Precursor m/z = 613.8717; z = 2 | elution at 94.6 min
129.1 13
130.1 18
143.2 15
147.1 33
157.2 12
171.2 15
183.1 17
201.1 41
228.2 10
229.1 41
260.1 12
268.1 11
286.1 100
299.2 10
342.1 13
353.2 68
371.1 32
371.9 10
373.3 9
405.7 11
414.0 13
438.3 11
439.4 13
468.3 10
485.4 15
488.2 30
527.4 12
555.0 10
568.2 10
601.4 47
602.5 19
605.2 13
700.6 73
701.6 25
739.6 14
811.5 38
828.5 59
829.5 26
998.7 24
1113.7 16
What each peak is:
147.1  y1
260.1  y2
373.3  y3
488.2  y4
601.4  y5
700.6  y6
828.5  y7
998.7  y9
1113.7  y10
229.1  b2
286.1  b3
527.4  b5
739.6  b7
129.1  y1-18
130.1  y1-17
268.1  b3-18
201.1  a2
605.2  precursor-18^2+
602.5  y5 isotope
701.6  y6 isotope
829.5  y7 isotope
Suggested sequence: LDGLQVLDLIK
Match probability: 0.99
Modifications: none
Elemental formula: C56H99N13O17
Calculated monoisotopic mass: 1225.7282 Da
Mass error: +0.5 ppm
Cleavages seen: 10 of 10
Protein match: Two component, sigma54 specific, transcriptional regulator, Fis family (Mchl_3050, B7KRF2)
Protein's organism: Methylorubrum extorquens

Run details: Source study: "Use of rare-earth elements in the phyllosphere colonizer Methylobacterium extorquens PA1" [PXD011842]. This one is from Methylorubrum extorquens PA1. Sample details: strain: PA1; material: bacterial cells. The peptides come from proteins digested with trypsin. Spectra were recorded on Orbitrap Fusion using HCD fragmentation. Fragment masses are of low resolution, good to about 0.5 m/z.